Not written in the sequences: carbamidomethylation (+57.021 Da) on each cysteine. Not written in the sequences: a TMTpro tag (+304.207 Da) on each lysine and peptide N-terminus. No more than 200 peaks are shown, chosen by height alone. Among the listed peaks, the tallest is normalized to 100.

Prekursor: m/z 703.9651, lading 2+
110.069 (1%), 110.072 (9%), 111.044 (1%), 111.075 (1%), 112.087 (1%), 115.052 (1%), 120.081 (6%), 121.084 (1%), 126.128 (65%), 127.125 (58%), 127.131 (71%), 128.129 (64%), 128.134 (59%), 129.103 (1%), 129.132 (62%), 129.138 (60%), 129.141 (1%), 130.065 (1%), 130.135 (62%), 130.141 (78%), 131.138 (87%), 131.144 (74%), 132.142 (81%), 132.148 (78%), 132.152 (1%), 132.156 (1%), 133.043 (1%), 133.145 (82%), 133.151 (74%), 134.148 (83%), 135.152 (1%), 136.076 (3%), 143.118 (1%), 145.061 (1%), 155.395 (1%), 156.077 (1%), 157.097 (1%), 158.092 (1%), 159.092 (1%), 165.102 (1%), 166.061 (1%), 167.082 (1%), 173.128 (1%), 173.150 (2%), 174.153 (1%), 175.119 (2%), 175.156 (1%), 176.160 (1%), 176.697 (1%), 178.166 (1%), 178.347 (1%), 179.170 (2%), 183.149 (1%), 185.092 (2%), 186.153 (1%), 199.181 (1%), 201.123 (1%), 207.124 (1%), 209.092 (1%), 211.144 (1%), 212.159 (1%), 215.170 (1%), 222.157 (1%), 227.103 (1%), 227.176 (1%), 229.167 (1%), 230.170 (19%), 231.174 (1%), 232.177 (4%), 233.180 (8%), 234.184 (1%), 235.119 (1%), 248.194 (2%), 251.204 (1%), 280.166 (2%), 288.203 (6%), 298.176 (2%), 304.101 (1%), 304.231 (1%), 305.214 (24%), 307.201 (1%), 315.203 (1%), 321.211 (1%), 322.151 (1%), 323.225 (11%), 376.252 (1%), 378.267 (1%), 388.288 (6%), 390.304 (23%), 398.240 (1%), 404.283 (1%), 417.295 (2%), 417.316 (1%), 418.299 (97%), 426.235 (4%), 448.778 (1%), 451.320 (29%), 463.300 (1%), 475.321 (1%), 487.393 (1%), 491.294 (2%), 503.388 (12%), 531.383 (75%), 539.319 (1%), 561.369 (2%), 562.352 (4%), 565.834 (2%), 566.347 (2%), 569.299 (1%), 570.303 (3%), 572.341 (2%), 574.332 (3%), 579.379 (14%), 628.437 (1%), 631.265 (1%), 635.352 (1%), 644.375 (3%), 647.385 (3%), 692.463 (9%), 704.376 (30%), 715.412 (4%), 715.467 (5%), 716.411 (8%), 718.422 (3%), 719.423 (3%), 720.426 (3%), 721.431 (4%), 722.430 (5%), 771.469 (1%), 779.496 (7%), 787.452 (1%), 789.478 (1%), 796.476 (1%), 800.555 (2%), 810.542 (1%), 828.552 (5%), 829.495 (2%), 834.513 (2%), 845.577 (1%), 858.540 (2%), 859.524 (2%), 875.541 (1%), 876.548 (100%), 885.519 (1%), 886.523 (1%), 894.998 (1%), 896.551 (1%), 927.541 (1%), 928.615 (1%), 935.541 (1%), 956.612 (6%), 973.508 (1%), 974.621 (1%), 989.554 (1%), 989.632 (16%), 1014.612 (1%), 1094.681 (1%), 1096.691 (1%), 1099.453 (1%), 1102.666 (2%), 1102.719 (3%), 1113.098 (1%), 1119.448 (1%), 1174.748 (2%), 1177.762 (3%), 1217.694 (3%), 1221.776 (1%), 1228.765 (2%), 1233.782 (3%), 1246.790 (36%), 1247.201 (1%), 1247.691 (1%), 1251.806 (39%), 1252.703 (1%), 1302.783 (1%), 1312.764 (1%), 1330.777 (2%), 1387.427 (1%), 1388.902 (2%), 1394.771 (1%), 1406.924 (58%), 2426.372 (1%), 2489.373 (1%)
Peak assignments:
ion	m/z
y1 +K	451.32
y2 +Q	579.38
y3 +L	692.46
y4 +S	779.50
y5 +P	876.55
y6 +I	989.63
b1 +L	418.30
b2 +I	531.38
b3 +P	628.44
b4 +S	715.47
b5 +L	828.55
b6 +Q	956.61
y2-H2O	561.37
y2-NH3	562.35
y5-H2O	858.54
y5-NH3	859.52
b5-H2O	810.54
a1	390.30
a2	503.39
a5	800.56
a6	928.62
precursor	1406.92
int PS-CO	157.10
int PS-H2O	167.08
int SL-CO	173.13
int IP-CO	183.15
int PS	185.09
int SL	201.12
int IP	211.14
int IPS-H2O	280.17
int IPS	298.18
int PSLQ	426.24
intact tag	305.21
tag reporter	126.13
tag reporter	127.13
tag reporter	127.13
tag reporter	128.13
tag reporter	128.13
tag reporter	129.13
tag reporter	129.14
tag reporter	129.14
tag reporter	130.14
tag reporter	130.14
tag reporter	131.14
tag reporter	131.14
tag reporter	132.14
tag reporter	132.15
tag reporter	132.15
tag reporter	133.15
tag reporter	133.15
tag reporter	134.15
tag reporter	135.15
Possible sequences:
1. LIPSLQK: 80%
2. ILPSLQK: 10%
3. LLPSIQK: 10%

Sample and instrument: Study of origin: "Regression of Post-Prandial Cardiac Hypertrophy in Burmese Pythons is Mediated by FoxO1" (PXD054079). The material is from Python bivittatus. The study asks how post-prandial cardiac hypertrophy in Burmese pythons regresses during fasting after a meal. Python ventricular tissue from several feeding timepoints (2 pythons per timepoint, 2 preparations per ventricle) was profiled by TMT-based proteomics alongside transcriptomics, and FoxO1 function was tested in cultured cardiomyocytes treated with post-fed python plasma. Recorded for this sample: material: heart ventricle tissue; mixed: pooled feeding timepoints (TMT multiplex). Digestion: trypsin. Mass spectrometer: Q Exactive HF-X. The peak lists were processed by MaxQuant, which moves fragments of known charge to their 1+ m/z.